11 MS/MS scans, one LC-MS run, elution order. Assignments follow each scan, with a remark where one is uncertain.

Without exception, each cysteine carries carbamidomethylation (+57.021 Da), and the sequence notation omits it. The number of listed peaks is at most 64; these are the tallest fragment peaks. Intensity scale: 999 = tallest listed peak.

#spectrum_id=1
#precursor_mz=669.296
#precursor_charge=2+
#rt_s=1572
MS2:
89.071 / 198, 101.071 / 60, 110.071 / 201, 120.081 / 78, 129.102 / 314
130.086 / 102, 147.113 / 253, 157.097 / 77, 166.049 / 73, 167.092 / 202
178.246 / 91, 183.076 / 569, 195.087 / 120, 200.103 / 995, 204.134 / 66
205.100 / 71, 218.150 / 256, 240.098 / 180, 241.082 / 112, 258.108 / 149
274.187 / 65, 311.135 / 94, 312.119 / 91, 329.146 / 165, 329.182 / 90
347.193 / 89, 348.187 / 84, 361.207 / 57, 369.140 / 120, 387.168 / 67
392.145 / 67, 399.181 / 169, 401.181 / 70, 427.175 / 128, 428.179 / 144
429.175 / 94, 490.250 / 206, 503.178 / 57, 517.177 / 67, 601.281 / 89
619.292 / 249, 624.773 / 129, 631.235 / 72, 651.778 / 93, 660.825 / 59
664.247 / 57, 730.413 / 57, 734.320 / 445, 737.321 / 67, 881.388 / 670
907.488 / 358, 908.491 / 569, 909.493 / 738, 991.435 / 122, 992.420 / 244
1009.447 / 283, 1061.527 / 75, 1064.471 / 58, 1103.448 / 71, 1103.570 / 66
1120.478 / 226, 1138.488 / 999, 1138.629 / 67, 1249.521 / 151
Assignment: AQEQFDEE(me)EAK (confidence 0.80); or AQEQFDEEE(me)AK (confidence 0.05)
Too few site-determining ions to place the modification firmly.
Species: Prevotella intermedia
Explained peaks, assuming the first: 101.071 [immonium Q], 120.081 [immonium F], 129.102 [y(1)-H2O], 130.086 [y(1)-NH3], 147.113 [y(1)], 183.076 [b(2)-NH3], 200.103 [b(2)], 218.150 [y(2)], 240.098 [QE-H2O internal], 258.108 [QE internal], 311.135 [b(3)-H2O], 312.119 [b(3)-NH3], 329.146 [b(3)], 329.182 [y(3)-H2O], 347.193 [y(3)], 392.145 [FDE internal], 490.250 [y(4)], 517.177 [DEE(me)E internal], 601.281 [y(5)-H2O], 619.292 [y(5)], 624.773 [y(10)-H2O(2+)], 734.320 [y(6)], 881.388 [y(7)], 991.435 [y(8)-H2O], 992.420 [y(8)-NH3], 1009.447 [y(8)], 1120.478 [y(9)-H2O], 1138.488 [y(9)], 1249.521 [y(10)-NH3]

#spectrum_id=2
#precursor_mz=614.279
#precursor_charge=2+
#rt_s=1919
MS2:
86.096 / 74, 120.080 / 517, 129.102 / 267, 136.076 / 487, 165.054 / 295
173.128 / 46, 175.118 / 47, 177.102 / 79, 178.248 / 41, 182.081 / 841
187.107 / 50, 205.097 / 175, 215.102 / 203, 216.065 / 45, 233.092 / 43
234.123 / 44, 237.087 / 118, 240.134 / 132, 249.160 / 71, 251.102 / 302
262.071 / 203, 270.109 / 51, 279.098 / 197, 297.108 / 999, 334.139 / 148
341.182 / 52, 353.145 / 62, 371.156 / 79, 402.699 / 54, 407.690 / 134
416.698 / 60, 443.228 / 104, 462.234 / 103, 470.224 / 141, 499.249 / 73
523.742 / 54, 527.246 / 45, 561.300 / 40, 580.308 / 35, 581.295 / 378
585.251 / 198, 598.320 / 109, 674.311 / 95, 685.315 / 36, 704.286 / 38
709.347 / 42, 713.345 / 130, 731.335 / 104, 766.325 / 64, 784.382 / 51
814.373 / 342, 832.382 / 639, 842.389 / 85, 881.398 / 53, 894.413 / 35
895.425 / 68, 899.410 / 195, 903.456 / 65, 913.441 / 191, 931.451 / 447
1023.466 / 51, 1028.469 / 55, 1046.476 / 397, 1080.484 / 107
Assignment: FGEKPDGTVDY (confidence 0.99)
Modified residues: none | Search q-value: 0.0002 | Peptide ends: one end was not made by the enzyme
Explained peaks: 120.080 [immonium F], 136.076 [immonium Y], 177.102 [a(2)], 182.081 [y(1)], 187.107 [VD-CO internal], 205.097 [b(2)], 215.102 [VD internal], 270.109 [PDG internal], 279.098 [y(2)-H2O], 297.108 [y(2)], 334.139 [b(3)], 341.182 [KPD internal], 371.156 [PDGT internal], 407.690 [b(8)-H2O(2+)], 416.698 [b(8)(2+)], 462.234 [b(4)], 470.224 [EKPD internal], 523.742 [b(10)(2+)], 585.251 [PDGTVD internal], 674.311 [b(6)], 731.335 [b(7)], 766.325 [y(7)], 814.373 [b(8)-H2O], 832.382 [b(8)], 894.413 [y(8)], 903.456 [a(9)], 913.441 [b(9)-H2O], 931.451 [b(9)], 1023.466 [y(9)], 1028.469 [b(10)-H2O], 1046.476 [b(10)], 1080.484 [y(10)]

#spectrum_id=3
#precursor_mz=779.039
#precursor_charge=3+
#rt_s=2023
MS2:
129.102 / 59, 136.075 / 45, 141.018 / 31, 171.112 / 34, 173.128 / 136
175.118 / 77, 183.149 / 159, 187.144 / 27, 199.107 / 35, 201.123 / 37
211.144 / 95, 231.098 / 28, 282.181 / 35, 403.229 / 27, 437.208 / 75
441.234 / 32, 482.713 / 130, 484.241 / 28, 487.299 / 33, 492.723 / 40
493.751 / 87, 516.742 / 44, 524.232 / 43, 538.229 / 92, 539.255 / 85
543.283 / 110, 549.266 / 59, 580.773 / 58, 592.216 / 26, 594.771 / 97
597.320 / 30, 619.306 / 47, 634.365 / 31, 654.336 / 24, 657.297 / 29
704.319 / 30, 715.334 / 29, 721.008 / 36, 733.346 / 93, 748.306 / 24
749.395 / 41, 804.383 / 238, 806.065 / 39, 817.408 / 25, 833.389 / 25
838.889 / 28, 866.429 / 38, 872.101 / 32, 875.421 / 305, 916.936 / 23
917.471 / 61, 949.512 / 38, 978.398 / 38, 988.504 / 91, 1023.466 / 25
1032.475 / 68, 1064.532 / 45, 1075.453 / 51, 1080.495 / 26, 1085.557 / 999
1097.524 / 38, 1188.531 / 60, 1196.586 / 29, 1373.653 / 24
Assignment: unknown

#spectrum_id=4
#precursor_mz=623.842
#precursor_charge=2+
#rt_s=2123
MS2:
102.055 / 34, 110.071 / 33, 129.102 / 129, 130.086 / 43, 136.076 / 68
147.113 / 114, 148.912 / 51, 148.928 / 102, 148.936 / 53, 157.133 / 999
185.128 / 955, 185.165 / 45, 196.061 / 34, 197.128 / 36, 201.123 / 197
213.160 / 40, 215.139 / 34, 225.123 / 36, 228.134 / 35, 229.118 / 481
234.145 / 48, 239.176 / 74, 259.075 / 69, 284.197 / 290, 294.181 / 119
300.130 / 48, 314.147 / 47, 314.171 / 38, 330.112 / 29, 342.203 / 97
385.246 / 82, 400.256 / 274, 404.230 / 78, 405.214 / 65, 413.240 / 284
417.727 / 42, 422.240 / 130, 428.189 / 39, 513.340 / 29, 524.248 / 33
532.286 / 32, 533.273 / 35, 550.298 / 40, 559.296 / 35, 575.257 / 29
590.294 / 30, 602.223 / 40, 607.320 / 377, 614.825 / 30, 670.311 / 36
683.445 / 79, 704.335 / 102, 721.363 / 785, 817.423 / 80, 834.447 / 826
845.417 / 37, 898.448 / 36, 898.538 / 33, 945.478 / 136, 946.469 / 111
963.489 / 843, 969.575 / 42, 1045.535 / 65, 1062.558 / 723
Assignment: AIVEINGQQFK (confidence 0.99)
Modified residues: none | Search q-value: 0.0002 | Species: Prevotella intermedia | Peptide ends: one end was not made by the enzyme
Explained peaks: 102.055 [immonium E], 129.102 [y(1)-H2O], 130.086 [y(1)-NH3], 147.113 [y(1)], 157.133 [a(2)], 185.128 [b(2)], 185.165 [IV-CO internal], 201.123 [VE-CO internal], 213.160 [IV internal], 228.134 [IN internal], 229.118 [VE internal], 284.197 [b(3)], 294.181 [y(2)], 300.130 [NGQ internal], 314.147 [GQQ internal], 342.203 [IVE internal], 385.246 [a(4)], 404.230 [y(3)-H2O], 405.214 [y(3)-NH3], 413.240 [b(4)], 417.727 [y(7)(2+)], 422.240 [y(3)], 428.189 [NGQQ internal], 532.286 [y(4)-H2O], 533.273 [y(4)-NH3], 550.298 [y(4)], 590.294 [y(5)-NH3], 607.320 [y(5)], 704.335 [y(6)-NH3], 721.363 [y(6)], 817.423 [y(7)-NH3], 834.447 [y(7)], 945.478 [y(8)-H2O], 946.469 [y(8)-NH3], 963.489 [y(8)], 1045.535 [y(9)-NH3], 1062.558 [y(9)]

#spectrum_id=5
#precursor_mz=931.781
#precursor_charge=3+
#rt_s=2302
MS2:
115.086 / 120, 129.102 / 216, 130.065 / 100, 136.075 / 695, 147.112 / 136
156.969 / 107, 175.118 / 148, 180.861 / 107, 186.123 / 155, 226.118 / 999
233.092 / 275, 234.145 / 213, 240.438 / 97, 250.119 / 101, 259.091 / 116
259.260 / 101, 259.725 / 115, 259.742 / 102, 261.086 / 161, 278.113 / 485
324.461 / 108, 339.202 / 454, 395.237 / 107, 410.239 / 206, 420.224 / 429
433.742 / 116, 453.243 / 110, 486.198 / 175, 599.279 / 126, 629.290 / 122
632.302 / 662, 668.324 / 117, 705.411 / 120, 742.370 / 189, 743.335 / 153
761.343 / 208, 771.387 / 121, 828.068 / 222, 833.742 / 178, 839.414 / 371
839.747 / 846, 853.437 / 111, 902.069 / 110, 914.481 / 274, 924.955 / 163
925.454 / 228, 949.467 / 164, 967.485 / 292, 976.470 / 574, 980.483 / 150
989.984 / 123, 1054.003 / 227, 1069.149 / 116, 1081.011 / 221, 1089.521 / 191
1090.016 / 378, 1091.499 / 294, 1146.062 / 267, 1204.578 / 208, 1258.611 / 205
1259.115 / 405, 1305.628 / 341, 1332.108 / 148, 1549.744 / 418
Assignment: unassigned

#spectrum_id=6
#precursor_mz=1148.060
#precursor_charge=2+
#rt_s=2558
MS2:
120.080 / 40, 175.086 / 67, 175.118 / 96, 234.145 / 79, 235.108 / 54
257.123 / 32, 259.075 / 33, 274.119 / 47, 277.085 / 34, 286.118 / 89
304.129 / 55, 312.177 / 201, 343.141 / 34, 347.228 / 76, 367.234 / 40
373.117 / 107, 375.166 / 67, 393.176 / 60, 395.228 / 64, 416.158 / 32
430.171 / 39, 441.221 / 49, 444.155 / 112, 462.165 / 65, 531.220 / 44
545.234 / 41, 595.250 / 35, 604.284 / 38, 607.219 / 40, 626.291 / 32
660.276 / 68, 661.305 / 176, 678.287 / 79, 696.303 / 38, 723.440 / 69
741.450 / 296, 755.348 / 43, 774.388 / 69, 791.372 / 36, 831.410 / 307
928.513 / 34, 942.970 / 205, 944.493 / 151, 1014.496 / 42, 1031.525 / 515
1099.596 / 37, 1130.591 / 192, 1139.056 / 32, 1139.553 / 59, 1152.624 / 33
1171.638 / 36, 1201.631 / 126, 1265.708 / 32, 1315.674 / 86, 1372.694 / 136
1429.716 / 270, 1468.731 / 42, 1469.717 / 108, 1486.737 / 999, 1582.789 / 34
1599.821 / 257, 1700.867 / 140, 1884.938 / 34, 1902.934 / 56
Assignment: FSGTW(ox)TIGGGNAVSLGLGYEHR (confidence 0.90)
Modified residues: oxidation on W5 | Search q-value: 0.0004
Explained peaks: 120.080 [immonium F], 175.118 [y(1)], 235.108 [b(2)], 274.119 [b(3)-H2O], 286.118 [TW(ox)-H2O internal], 304.129 [TW(ox) internal], 312.177 [y(2)], 375.166 [b(4)-H2O], 393.176 [b(4)], 430.171 [YEH internal], 441.221 [y(3)], 595.250 [b(5)], 604.284 [y(4)], 661.305 [y(5)], 678.287 [b(6)-H2O], 696.303 [b(6)], 774.388 [y(6)], 791.372 [b(7)-H2O], 831.410 [y(7)], 942.970 [y(18)-H2O(2+)], 944.493 [y(8)], 1014.496 [y(9)-NH3], 1031.525 [y(9)], 1130.591 [y(10)], 1139.056 [precursor-H2O(2+)], 1139.553 [precursor-NH3(2+)], 1201.631 [y(11)], 1315.674 [y(12)], 1372.694 [y(13)], 1429.716 [y(14)], 1468.731 [y(15)-H2O], 1469.717 [y(15)-NH3], 1486.737 [y(15)], 1582.789 [y(16)-NH3], 1599.821 [y(16)], 1700.867 [y(17)], 1884.938 [y(18)-H2O], 1902.934 [y(18)]

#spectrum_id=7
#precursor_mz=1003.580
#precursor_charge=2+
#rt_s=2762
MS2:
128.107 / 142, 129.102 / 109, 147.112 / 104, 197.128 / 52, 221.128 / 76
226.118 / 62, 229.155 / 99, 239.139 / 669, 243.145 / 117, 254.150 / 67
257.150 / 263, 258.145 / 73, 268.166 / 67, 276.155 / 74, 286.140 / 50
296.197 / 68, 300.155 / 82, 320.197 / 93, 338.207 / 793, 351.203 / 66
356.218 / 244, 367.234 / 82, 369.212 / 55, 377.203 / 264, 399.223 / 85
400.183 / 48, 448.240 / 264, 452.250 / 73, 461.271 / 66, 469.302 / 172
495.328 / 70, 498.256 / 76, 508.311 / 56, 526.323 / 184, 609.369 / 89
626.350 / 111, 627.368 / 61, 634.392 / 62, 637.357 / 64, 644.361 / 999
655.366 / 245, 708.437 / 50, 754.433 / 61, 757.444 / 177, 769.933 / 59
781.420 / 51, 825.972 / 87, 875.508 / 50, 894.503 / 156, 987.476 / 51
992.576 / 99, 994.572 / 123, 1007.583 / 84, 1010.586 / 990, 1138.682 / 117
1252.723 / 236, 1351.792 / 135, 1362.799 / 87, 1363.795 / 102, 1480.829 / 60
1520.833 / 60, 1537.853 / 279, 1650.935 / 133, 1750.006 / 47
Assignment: (ac)-ITVIGEVNKPGVIPVATEK (confidence 0.80)
Explained peaks: 128.107 [a(1)], 129.102 [y(1)-H2O], 147.112 [y(1)], 197.128 [PV internal], 229.155 [a(2)], 239.139 [b(2)-H2O], 243.145 [NK internal], 254.150 [PGV internal], 257.150 [b(2)], 258.145 [y(2)-H2O], 268.166 [PVA internal], 276.155 [y(2)], 286.140 [GEV internal], 300.155 [IGE internal], 338.207 [b(3)-H2O], 356.218 [b(3)], 367.234 [PGVI internal], 369.212 [PVAT internal], 377.203 [y(3)], 399.223 [VIGE internal], 400.183 [GEVN internal], 448.240 [y(4)], 469.302 [b(4)], 498.256 [PVATE internal], 508.311 [b(5)-H2O], 526.323 [b(5)], 626.350 [y(6)-H2O], 627.368 [a(6)], 637.357 [b(6)-H2O], 644.361 [y(6)], 655.366 [b(6)], 754.433 [b(7)], 757.444 [y(7)], 825.972 [y(16)(2+)], 875.508 [y(17)(2+)], 992.576 [y(10)-H2O], 994.572 [precursor-H2O(2+)], 1010.586 [y(10)], 1138.682 [y(11)], 1252.723 [y(12)], 1351.792 [y(13)], 1362.799 [b(13)], 1363.795 [b(13)+i], 1480.829 [y(14)], 1520.833 [y(15)-NH3], 1537.853 [y(15)], 1650.935 [y(16)], 1750.006 [y(17)]

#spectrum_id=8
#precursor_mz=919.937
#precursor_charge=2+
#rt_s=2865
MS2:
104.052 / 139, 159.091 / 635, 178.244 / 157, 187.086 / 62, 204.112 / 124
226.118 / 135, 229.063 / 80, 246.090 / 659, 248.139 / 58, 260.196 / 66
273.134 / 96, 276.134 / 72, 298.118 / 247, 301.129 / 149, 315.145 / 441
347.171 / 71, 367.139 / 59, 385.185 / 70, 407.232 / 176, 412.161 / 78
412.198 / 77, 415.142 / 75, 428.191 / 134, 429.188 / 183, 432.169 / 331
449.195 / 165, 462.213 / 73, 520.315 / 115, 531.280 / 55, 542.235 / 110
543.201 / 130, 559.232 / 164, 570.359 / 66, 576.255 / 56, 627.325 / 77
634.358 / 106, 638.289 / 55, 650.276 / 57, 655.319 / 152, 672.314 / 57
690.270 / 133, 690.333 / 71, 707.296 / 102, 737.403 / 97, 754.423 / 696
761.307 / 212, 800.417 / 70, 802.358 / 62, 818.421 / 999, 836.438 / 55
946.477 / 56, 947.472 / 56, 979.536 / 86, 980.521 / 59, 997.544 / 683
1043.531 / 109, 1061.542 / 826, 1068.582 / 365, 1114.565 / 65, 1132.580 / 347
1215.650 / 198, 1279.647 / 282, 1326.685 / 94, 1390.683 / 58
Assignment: MNWQFAPQW(ox)NLM(ox)LK (confidence 0.75)
Explained peaks: 104.052 [immonium M], 159.091 [immonium W], 226.118 [PQ internal], 229.063 [b(2)-NH3], 246.090 [b(2)], 248.139 [QF-CO internal], 260.196 [y(2)], 273.134 [NW-CO internal], 276.134 [QF internal], 301.129 [NW internal], 315.145 [WQ internal], 347.171 [QFA internal], 407.232 [y(3)], 415.142 [b(3)-NH3], 428.191 [PQW(ox) internal], 429.188 [NWQ internal], 432.169 [b(3)], 462.213 [WQF internal], 520.315 [y(4)], 531.280 [y(8)(2+)], 542.235 [PQW(ox)N internal], 543.201 [b(4)-NH3], 570.359 [y(5)-CH4SO], 576.255 [NWQF internal], 634.358 [y(5)], 655.319 [PQW(ox)NL internal], 690.270 [b(5)-NH3], 707.296 [b(5)], 761.307 [b(6)-NH3], 802.358 [PQW(ox)NLM(ox) internal], 836.438 [y(6)], 947.472 [y(7)-NH3], 997.544 [y(8)-CH4SO], 1061.542 [y(8)], 1068.582 [y(9)-CH4SO], 1132.580 [y(9)], 1215.650 [y(10)-CH4SO], 1279.647 [y(10)], 1390.683 [y(11)-NH3]

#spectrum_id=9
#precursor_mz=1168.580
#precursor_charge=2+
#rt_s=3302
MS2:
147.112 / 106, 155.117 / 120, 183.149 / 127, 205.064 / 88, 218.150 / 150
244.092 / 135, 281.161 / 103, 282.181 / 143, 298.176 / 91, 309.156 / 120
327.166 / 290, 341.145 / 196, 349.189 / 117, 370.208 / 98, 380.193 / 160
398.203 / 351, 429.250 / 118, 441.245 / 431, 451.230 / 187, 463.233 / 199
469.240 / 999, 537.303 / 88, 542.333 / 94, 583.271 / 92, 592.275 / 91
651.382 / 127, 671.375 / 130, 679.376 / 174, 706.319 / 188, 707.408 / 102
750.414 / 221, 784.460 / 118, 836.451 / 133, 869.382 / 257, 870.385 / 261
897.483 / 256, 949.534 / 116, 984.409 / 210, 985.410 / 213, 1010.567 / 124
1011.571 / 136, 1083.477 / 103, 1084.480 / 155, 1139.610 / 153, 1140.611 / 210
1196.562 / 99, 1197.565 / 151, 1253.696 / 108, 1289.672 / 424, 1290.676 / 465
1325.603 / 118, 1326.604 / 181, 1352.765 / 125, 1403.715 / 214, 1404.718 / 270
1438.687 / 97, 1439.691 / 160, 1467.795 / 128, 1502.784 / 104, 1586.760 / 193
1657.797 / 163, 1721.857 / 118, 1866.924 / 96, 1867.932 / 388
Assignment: GMSNPLSMLNPQDIESFNVLK isolated at M+2 (confidence 0.85)
Modified residues: none | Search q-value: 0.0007 | Species: Prevotella intermedia
Explained peaks: 147.112 [y(1)], 707.408 [y(6)], 836.451 [y(7)], 949.534 [y(8)], 1289.672 [y(11)], 1290.676 [y(11)+i], 1403.715 [y(12)], 1404.718 [y(12)+i]

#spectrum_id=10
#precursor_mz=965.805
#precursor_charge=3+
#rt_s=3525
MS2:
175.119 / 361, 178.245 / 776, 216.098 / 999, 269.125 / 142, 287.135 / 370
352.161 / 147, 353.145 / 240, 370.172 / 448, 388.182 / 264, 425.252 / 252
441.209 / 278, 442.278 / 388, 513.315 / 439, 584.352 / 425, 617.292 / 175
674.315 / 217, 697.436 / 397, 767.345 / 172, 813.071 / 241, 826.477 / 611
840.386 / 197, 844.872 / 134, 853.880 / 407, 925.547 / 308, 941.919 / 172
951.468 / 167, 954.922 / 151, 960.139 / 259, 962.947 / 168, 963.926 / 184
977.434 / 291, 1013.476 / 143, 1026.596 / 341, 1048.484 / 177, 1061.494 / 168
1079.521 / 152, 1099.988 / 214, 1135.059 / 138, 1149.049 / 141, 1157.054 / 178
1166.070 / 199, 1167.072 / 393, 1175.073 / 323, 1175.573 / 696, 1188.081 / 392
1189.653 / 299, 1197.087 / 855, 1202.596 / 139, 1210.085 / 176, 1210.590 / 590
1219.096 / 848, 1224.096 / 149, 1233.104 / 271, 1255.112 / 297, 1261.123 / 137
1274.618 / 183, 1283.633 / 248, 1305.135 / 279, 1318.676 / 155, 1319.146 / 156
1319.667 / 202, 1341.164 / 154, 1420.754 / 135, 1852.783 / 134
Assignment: TNATAPAINVLENETEYTVELAAPGLR, carrying a calcium ion in place of two protons (+37.947 Da) at an undetermined site (confidence 0.90)
Explained peaks: 175.119 [y(1)], 216.098 [b(2)], 269.125 [b(3)-H2O], 287.135 [b(3)], 370.172 [b(4)-H2O], 388.182 [b(4)], 425.252 [y(4)-NH3], 441.209 [b(5)-H2O], 442.278 [y(4)], 513.315 [y(5)], 584.352 [y(6)], 697.436 [y(7)], 826.477 [y(8)], 925.547 [y(9)], 960.139 [precursor-NH3(3+)], 962.947 [y(17)-H2O(2+)], 1026.596 [y(10)], 1135.059 [y(20)(2+)], 1189.653 [y(11)], 1210.085 [y(22)-H2O(2+)], 1210.590 [y(22)-NH3(2+)], 1219.096 [y(22)(2+)], 1305.135 [y(24)(2+)], 1852.783 [b(17)-NH3]

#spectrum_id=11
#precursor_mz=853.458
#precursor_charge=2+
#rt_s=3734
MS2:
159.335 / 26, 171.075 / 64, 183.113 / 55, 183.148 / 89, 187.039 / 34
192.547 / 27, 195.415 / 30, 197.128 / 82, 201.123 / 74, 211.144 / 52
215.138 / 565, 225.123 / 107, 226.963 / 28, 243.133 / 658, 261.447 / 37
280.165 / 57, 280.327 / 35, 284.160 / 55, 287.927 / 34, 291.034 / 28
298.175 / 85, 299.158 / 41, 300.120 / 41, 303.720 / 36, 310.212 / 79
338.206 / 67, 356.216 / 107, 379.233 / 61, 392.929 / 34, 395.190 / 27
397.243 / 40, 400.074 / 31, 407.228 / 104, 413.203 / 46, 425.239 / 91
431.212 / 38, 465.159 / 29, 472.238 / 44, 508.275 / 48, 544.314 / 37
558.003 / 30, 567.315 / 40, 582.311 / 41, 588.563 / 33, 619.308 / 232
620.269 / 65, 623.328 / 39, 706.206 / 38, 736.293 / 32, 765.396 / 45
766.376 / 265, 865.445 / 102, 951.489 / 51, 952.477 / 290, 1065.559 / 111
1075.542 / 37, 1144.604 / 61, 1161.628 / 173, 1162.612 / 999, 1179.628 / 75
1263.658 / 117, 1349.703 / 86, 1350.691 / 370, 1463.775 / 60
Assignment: ELISTPISVFFN(-nh3)IDK (confidence 0.70)
Explained peaks: 183.113 [IS-H2O internal], 183.148 [PI-CO internal], 201.123 [IS internal], 211.144 [PI internal], 215.138 [a(2)], 225.123 [b(2)-H2O], 243.133 [b(2)], 280.165 [PIS-H2O internal], 298.175 [PIS internal], 338.206 [b(3)-H2O], 356.216 [b(3)], 397.243 [PISV internal], 425.239 [b(4)-H2O], 472.238 [y(4)], 544.314 [PISVF internal], 619.308 [y(5)], 766.376 [y(6)], 865.445 [y(7)], 952.477 [y(8)], 1065.559 [y(9)], 1144.604 [y(10)-H2O], 1162.612 [y(10)], 1263.658 [y(11)], 1350.691 [y(12)], 1463.775 [y(13)]

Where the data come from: The sample material stems from Prevotella intermedia ATCC 25611 = DSM 20706. Conditions of this sample: strain: ATCC 25611. The digestion used trypsin. The spectra were recorded on Orbitrap Fusion Lumos.